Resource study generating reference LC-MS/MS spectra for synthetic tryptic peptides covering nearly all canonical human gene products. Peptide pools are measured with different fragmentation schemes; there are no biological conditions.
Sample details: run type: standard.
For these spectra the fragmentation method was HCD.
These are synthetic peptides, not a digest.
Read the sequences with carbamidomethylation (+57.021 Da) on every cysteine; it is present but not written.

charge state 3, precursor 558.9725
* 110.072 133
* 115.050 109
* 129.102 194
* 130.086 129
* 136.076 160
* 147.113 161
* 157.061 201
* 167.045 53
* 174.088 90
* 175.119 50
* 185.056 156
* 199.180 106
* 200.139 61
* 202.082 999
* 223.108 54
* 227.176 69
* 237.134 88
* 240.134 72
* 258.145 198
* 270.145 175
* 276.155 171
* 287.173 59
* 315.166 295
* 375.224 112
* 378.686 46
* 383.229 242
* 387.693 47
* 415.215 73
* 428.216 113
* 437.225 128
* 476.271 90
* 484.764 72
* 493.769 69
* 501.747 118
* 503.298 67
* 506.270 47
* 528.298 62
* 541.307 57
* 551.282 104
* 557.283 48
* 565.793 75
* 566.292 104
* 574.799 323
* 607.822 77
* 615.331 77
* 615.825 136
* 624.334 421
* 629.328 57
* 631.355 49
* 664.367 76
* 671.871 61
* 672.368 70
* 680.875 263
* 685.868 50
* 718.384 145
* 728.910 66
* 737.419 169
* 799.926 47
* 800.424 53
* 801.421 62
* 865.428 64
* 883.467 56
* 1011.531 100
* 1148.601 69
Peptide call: SNLIVHQRNHTVEK (prob. 99%)
Modified residues: none; Molecular formula: C71H119N25O22; Calculated mass: 1673.8962 Da; Precursor error: -0.3 ppm; Matched intensity: 64%; Backbone bonds with an ion: 10 of 13; Stretches of unproven order: S1-N2, R8-H10
Assignments: 202.082 b2, 624.334 y10++, 574.799 y9++, 315.166 b3, 680.875 y11++, 258.145 y2-H2O, 129.102 y1-H2O, 276.155 y2, 737.419 y12++, 147.113 y1, 185.056 b2-NH3, 615.825 y10-NH3++, 110.072 Imm-H, 130.086 y1-NH3, 375.224 y3, 199.180 LI-CO internal, 566.292 y9-NH3++, 1011.531 y8, 174.088 a2, 476.271 y4, 237.134 VH internal, 615.331 y10-H2O++, 565.793 y9-H2O++, 672.368 y11-NH3++, 227.176 LI internal, 1148.601 y9, 728.910 y12-NH3++, 671.871 y11-H2O++, 287.173 a3, 883.467 y7, 506.270 y8++